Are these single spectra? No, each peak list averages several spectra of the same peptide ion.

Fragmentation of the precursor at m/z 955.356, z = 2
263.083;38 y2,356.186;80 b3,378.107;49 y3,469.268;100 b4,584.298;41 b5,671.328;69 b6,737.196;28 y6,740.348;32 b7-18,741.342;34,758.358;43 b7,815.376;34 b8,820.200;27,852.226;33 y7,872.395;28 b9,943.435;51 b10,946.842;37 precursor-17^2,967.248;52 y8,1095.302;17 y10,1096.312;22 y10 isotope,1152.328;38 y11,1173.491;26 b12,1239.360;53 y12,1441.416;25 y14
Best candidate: LNQLN[+0.9840]SSGGADDDDEDDE
Confidence: 0.95
Formula: C72H108N20O41; Theoretical neutral mass: 1908.6981 Da; Matched intensity: 94%; Cleavages seen: 12 of 17

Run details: Origin (species): Zea mays. Fragmentation type: CID.